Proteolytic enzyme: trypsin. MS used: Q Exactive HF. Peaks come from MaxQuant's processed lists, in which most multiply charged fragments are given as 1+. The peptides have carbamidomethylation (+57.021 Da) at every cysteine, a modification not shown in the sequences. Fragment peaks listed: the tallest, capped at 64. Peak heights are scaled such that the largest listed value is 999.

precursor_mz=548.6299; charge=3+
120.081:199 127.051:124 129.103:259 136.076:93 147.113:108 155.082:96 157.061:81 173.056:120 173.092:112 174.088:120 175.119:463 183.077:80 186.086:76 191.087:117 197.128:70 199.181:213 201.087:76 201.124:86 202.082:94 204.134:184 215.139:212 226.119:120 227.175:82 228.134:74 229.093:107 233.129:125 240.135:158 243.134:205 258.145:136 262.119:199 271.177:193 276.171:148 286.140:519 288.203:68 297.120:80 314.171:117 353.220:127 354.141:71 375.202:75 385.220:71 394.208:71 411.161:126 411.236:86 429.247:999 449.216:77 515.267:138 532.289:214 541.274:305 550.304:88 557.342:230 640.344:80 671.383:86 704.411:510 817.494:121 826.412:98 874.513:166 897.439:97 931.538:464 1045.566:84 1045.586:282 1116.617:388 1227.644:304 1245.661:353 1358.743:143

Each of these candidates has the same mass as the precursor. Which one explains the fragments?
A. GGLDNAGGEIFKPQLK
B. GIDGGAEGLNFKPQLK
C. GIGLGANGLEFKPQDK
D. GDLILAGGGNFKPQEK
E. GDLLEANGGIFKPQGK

E - GDLLEANGGIFKPQGK. Matched b and y ion counts: 2 for A, 4 for B, 3 for C, 5 for D and 14 for E.

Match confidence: 99%
Matched peaks:
imm. F 120.081
y1-H2O 129.103
y1 147.113
b2 173.056
internal-EA-CO 173.092
internal-EA-H2O 183.077
internal-AN 186.086
internal-LL-CO 199.181
internal-EA 201.087
y2 204.134
internal-LE-CO 215.139
internal-PQ 226.119
internal-LL 227.175
internal-GGI 228.134
internal-NGG 229.093
internal-LE 243.134
a3 258.145
internal-FK 276.171
b3 286.140
internal-LEA 314.171
internal-GGIF 375.202
y4-H2O 411.236
y4 429.247
y11-NH3 2+ 550.304
y5 557.342
y6 704.411
y7 817.494
y8 874.513
y9 931.538
y10 1045.586
y11 1116.617
y12-H2O 1227.644
y12 1245.661
y13 1358.743